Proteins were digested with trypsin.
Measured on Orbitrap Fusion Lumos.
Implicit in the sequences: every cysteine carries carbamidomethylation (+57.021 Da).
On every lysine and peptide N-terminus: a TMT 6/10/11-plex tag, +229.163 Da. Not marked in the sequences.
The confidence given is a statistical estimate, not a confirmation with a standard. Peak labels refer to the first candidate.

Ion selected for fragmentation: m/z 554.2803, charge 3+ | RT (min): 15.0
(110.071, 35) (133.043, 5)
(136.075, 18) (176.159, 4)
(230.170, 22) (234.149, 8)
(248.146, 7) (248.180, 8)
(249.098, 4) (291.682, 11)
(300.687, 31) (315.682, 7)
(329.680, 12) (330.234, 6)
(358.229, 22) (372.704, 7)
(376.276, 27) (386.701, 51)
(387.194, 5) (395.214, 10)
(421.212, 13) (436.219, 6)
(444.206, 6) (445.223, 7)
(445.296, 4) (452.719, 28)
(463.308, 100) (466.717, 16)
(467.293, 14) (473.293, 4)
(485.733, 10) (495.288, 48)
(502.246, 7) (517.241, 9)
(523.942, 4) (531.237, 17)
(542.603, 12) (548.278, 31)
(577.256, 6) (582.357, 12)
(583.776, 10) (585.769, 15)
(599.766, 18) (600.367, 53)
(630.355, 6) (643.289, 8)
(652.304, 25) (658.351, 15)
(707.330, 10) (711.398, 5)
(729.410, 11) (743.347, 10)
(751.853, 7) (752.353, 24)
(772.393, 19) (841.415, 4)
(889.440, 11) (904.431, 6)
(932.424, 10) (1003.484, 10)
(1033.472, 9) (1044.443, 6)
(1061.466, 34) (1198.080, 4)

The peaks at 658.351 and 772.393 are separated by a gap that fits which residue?
Measured gap 114.042 versus residue mass 114.043: a match to asparagine (N).

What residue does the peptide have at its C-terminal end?
Lysine (K).

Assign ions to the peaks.
376.28 (y1), 463.31 (y2), 600.37 (y3), 300.69 (y3²⁺), 729.41 (y4), 889.44 (y5), 445.22 (y5²⁺), 1003.48 (y6), 502.25 (y6²⁺), 583.78 (y7²⁺), 652.30 (y8²⁺), 358.23 (b1), 495.29 (b2), 248.15 (b2²⁺), 658.35 (b3), 329.68 (b3²⁺), 772.39 (b4), 386.70 (b4²⁺), 932.42 (b5), 466.72 (b5²⁺), 1061.47 (b6), 531.24 (b6²⁺), 599.77 (b7²⁺), 643.29 (b8²⁺), 445.30 (y2-H2O), 582.36 (y3-H2O), 291.68 (y3-H2O²⁺), 711.40 (y4-H2O), 436.22 (y5-H2O²⁺), 1044.44 (b6-NH3), 330.23 (a1), 467.29 (a2), 630.36 (a3), 904.43 (a5), 1033.47 (a6), 548.28 (p-H2O³⁺), 110.07 (imm(H)), 133.04 (imm(C(cam))), 136.08 (imm(Y)), 230.17 (intact tag)

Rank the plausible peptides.
QHYNCEHSK (confidence 99%)

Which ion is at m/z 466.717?
m/z 466.717 = b5²⁺; the first 5 residues (QHYNC), charge 2+.

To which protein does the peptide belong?
Serpin H1 (SERPINH1, A0ABI7YBK5), residues 210 to 218.

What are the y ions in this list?
y1, y2, y3, y4, y5, y6, y7 and y8.